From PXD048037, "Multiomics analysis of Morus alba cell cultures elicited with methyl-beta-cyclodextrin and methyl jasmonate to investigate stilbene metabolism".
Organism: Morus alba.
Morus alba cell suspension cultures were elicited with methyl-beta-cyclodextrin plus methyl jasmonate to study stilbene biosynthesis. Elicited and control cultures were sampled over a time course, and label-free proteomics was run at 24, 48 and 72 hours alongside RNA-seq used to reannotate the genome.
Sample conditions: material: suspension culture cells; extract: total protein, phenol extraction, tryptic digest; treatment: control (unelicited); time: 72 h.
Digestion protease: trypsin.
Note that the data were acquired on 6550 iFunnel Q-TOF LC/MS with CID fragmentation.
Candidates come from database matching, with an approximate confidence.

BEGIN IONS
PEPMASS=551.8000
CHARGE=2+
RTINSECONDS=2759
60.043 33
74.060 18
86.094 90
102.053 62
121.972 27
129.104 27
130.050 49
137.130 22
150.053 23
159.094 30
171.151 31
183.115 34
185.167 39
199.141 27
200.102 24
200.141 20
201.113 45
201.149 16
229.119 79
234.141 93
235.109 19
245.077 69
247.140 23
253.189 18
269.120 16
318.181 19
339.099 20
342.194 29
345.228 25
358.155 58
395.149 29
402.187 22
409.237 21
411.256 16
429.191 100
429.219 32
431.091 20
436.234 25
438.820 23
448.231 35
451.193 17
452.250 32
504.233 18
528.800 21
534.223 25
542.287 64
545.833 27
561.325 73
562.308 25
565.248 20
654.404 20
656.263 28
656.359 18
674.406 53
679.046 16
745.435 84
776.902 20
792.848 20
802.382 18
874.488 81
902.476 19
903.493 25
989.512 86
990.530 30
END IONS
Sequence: LDEALRSWL [0.99]
Molecular formula: C50H79N13O15
Monoisotopic mass: 1101.5819 Da
Neutral mass: 1101.585 Da
Specificity: one end was not made by the enzyme
Annotated peaks:
86.094,imm L/I
159.094,imm W
229.119,b2
318.181,y2
358.155,b3
429.191,b4
542.287,b5
561.325,y4
674.406,y5
745.435,y6
874.488,y7
989.512,y8